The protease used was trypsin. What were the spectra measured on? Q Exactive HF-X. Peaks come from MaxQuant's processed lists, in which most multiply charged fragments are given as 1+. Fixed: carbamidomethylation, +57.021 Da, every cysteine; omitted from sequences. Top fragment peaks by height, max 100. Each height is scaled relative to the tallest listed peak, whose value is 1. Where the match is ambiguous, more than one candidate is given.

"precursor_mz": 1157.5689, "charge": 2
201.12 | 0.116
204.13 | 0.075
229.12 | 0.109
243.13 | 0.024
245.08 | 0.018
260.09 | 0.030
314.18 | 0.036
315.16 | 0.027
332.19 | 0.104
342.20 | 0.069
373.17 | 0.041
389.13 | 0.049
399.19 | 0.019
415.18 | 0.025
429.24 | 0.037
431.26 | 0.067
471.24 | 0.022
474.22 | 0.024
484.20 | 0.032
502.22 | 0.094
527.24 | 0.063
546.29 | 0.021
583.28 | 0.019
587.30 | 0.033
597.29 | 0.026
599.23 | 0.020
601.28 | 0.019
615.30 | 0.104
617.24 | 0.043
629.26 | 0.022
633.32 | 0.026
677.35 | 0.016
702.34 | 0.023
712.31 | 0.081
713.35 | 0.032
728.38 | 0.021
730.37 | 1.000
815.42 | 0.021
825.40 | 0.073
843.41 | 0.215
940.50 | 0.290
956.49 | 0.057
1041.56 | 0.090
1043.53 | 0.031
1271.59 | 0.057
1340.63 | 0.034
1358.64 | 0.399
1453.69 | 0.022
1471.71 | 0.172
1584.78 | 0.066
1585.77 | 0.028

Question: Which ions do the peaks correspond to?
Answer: {"204.13": "y2 +GK", "332.19": "y3 +Q", "431.26": "y4 +V", "546.29": "y5 +D", "633.32": "y6 +S", "730.37": "y7 +P", "940.50": "y9 +PI", "1041.56": "y10 +T", "1271.59": "y12 +DD", "1358.64": "y13 +S", "1471.71": "y14 +I", "229.12": "b2 +DI", "342.20": "b3 +I", "429.24": "b4 +S", "601.28": "b6 +GD", "843.41": "b8 +EL", "956.49": "b9 +I", "1043.53": "b10 +S", "314.18": "y3-H2O", "315.16": "y3-NH3", "615.30": "y6-H2O", "713.35": "y7-NH3", "1340.63": "y13-H2O", "712.31": "b7-H2O", "825.40": "b8-H2O", "201.12": "a2", "243.13": "int. EL", "245.08": "int. DE", "260.09": "int. SGD", "373.17": "int. ISGD", "389.13": "int. SGDE", "399.19": "int. PSDV", "415.18": "int. GDEL", "471.24": "int. DELI", "527.24": "int. PSDVQ"}

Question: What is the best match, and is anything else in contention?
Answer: DIISGDELISDDTPIPSDVQGK
Reliability: 0.99
Competing matches: -